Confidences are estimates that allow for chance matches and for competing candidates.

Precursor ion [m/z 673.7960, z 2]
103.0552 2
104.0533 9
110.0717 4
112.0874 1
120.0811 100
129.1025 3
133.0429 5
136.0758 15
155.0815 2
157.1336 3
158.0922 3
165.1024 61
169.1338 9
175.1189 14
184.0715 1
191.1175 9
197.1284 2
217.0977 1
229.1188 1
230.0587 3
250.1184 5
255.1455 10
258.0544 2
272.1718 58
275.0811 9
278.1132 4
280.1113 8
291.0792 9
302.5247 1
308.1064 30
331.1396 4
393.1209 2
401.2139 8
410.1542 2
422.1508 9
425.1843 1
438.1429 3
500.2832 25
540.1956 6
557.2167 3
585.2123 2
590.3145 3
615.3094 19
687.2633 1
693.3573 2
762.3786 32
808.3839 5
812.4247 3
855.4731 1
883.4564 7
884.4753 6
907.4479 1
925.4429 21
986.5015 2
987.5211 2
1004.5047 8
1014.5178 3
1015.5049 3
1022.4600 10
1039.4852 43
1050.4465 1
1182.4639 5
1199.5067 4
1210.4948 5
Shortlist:
1) FC[Carbamidomethyl]NYFDVEPR (secure, 99%)
Modified residues: carbamidomethylation on C2
Chemical formula: C61H83N15O18S
Monoisotopic mass: 1345.5761 Da
Precursor error: +1.0 ppm
Intensity explained: 69%
Bond coverage: 9 of 9
Observed mass: 1345.577 Da
Residues the ladder does not order: none
Annotated peaks:
y1 175.1189
y2 272.1718
y3 401.2139
y4 500.2832
y5 615.3094
y6 762.3786
y7 925.4429
y8 1039.4852
y9 1199.5067
b2 308.1064
b3 422.1508
b4 585.2123
y1-NH3 158.0922
y2-NH3 255.1455
y8-NH3 1022.4600
a2 280.1113
a4 557.2167
internal-VE 229.1188
internal-NY-CO 250.1184
internal-C[Carbamidomethyl]N 275.0811
internal-NY 278.1132
internal-NYF 425.1843
internal-C[Carbamidomethyl]NY 438.1429
R-NH3 immonium 112.0874
F immonium 120.0811
C(cam) immonium 133.0429
Y immonium 136.0758

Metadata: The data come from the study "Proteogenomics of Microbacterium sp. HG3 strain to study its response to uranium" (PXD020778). The biological source of the sample is Microbacterium sp. Recorded for this sample: strain: HG3. Digestion: trypsin. Mass spectrometer used: Q Exactive HF.